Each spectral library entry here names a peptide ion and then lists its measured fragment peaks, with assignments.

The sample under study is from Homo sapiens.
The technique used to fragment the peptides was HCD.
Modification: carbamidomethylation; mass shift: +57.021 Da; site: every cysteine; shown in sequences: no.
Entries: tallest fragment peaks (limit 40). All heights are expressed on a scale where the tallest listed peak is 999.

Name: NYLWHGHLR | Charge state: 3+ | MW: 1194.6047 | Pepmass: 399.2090
- MZ: 110.072; intensity: 237; id: imm H
- MZ: 130.065; intensity: 111
- MZ: 133.086; intensity: 166
- MZ: 136.076; intensity: 447; id: imm Y
- MZ: 141.102; intensity: 118
- MZ: 146.060; intensity: 107
- MZ: 159.092; intensity: 242; id: imm W
- MZ: 175.119; intensity: 233; id: y1
- MZ: 195.088; intensity: 150; id: internal-HG
- MZ: 213.134; intensity: 70; id: y3(2+)
- MZ: 216.066; intensity: 88
- MZ: 233.092; intensity: 185
- MZ: 241.645; intensity: 113; id: y4(2+)
- MZ: 249.159; intensity: 69
- MZ: 250.119; intensity: 401; id: a2
- MZ: 272.176; intensity: 93
- MZ: 287.139; intensity: 166
- MZ: 288.203; intensity: 151; id: y2
- MZ: 307.118; intensity: 74
- MZ: 310.175; intensity: 968; id: y5(2+)
- MZ: 321.167; intensity: 58
- MZ: 324.146; intensity: 179; id: internal-WH
- MZ: 326.647; intensity: 61
- MZ: 329.146; intensity: 107
- MZ: 357.144; intensity: 127
- MZ: 364.522; intensity: 65
- MZ: 373.855; intensity: 93
- MZ: 385.696; intensity: 90
- MZ: 387.857; intensity: 181
- MZ: 394.701; intensity: 425; id: y6-NH3(2+)
- MZ: 403.215; intensity: 536; id: y6(2+)
- MZ: 425.261; intensity: 157; id: y3
- MZ: 455.742; intensity: 96
- MZ: 459.757; intensity: 206; id: y7(2+)
- MZ: 465.255; intensity: 70; id: y4-NH3
- MZ: 482.283; intensity: 999; id: y4
- MZ: 546.281; intensity: 129
- MZ: 602.315; intensity: 60; id: y5-NH3
- MZ: 619.342; intensity: 716; id: y5
- MZ: 805.423; intensity: 144; id: y6
P(correct): 0.99